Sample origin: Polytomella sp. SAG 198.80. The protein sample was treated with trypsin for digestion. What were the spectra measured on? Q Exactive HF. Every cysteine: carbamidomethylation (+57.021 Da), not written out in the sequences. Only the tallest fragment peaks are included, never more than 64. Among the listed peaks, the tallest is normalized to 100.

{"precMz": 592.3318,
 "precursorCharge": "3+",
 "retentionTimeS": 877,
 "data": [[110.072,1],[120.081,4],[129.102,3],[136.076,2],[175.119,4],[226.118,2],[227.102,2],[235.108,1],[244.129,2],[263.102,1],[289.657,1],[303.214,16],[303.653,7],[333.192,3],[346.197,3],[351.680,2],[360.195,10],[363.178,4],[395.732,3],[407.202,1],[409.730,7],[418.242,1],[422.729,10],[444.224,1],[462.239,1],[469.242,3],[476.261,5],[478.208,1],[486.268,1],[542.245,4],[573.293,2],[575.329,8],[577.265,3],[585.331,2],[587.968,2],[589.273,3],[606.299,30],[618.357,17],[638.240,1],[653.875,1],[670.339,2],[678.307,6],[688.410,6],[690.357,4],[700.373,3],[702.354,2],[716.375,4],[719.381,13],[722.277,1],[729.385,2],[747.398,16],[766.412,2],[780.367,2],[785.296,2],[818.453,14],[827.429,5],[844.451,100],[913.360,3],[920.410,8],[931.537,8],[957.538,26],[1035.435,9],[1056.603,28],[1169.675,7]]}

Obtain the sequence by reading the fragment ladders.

Precursor (3+) at m/z 592.3318: neutral mass 1773.974 Da.

y series, read from the C-terminus, starting from water plus a proton (19.018):
y1 175.119: +156.101 = R
y2 303.214: +128.095 = K
y3 418.242: +115.028 = D
y5 618.357: +200.115 = a mass that would fit L/I + S, or T + V
y6 747.398: +129.041 = E
y7 844.451: +97.053 = P
y8 957.538: +113.087 = L/I
y9 1056.603: +99.065 = V
Last y -> MH+ (whole peptide): 718.38 = an unassigned stretch

For the b series, read from the N-terminus and start from a proton (1.007):
b2 244.129: +243.122 = a mass that would fit D + K, or R + S
b4 469.242: +225.113 = a mass that would fit P + Q
b5 606.299: +137.057 = H
b6 719.381: +113.082 = L/I
b7 818.453: +99.072 = V
b8 931.537: +113.084 = L/I

Partial sequence: (243.122 Da)(225.113 Da)HLVLPE(200.115 Da)DKR. I and L are not distinguished.

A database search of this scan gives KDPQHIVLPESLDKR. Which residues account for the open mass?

KD accounts for the 243.122 gap (calc. 243.122).
PQ accounts for the 225.113 gap (calc. 225.111).
SL accounts for the 200.115 gap (calc. 200.116).
The peptide's calculated mass is 1773.974 Da.

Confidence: secure
Ions assigned:
* 110.072 = imm(H)
* 175.119 = y1
* 226.118 = b2-H2O
* 227.102 = b2-NH3
* 244.129 = b2
* 303.214 = y2
* 303.653 = b5^2
* 351.680 = b6-NH3^2
* 360.195 = b6^2
* 363.178 = int. PQH
* 409.730 = b7^2
* 418.242 = y3
* 422.729 = y7^2
* 469.242 = b4
* 476.261 = int. PQHI
* 542.245 = int. PESLD
* 575.329 = int. PQHIV
* 589.273 = b5-NH3
* 606.299 = b5
* 618.357 = y5
* 653.875 = y11^2
* 670.339 = int. PESLDK
* 688.410 = int. PQHIVL
* 702.354 = b6-NH3
* 719.381 = b6
* 729.385 = y6-H2O
* 747.398 = y6
* 818.453 = b7
* 827.429 = y7-NH3
* 844.451 = y7
* 931.537 = b8
* 957.538 = y8
* 1056.603 = y9